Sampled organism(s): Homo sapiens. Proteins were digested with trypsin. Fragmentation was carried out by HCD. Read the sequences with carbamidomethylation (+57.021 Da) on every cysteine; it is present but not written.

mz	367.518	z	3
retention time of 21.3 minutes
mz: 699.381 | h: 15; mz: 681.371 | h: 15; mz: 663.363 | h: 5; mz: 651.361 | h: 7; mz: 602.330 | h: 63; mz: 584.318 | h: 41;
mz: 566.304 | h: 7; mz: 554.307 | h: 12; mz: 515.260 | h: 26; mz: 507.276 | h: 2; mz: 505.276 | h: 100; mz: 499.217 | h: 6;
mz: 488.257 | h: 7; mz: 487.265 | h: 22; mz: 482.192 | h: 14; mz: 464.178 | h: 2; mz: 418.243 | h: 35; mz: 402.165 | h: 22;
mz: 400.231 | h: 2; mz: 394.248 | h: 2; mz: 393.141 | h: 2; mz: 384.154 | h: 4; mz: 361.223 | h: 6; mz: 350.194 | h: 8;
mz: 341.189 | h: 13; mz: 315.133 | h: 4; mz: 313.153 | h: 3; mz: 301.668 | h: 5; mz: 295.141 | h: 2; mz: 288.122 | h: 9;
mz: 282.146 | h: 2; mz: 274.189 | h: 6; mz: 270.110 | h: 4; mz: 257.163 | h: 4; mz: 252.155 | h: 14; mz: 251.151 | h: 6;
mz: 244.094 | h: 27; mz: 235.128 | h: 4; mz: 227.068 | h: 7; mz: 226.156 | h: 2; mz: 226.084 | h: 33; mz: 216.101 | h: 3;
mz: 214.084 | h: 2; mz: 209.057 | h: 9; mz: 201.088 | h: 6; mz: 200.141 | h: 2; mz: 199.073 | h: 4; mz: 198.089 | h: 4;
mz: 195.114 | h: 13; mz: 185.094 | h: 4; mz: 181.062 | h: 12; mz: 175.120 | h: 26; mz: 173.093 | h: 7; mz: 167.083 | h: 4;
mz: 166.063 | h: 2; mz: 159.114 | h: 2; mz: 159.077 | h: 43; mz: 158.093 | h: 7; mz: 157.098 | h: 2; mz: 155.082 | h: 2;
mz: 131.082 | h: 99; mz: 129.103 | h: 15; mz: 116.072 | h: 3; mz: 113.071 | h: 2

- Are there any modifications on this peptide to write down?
  No, nothing to report.

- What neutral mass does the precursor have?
  It comes to 1099.532 Da, via (m/z − 1.00728) × 3.

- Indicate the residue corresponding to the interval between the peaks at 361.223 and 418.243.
  Delta = 57.020; match: glycine (G) (residue mass 57.021).

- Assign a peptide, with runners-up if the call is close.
  SAENPPSGSVR
Conf.: 0.99

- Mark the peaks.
  131.082 -> a(2)+ | 157.098 -> internal PS-CO | 158.093 -> y(1)-NH3+ | 159.077 -> b(2)+ | 167.083 -> internal PS-H2O | 173.093 -> internal AE-CO | 175.120 -> y(1)+ | 185.094 -> internal PS | 195.114 -> internal PP | 201.088 -> internal AE | 216.101 -> internal EN-CO | 226.084 -> internal EN-H2O | 244.094 -> internal EN | 257.163 -> y(2)-NH3+ | 270.110 -> b(3)-H2O+ | 274.189 -> y(2)+ | 282.146 -> internal PPS | 288.122 -> b(3)+ | 301.668 -> y(6)++ | 315.133 -> internal AEN | 341.189 -> y(7)-H2O++ | 350.194 -> y(7)++ | 361.223 -> y(3)+ | 384.154 -> b(4)-H2O+ | 400.231 -> y(4)-H2O+ | 402.165 -> b(4)+ | 418.243 -> y(4)+ | 482.192 -> b(5)-NH3+ | 487.265 -> y(5)-H2O+ | 499.217 -> b(5)+ | 505.276 -> y(5)+ | 584.318 -> y(6)-H2O+ | 602.330 -> y(6)+ | 681.371 -> y(7)-H2O+ | 699.381 -> y(7)+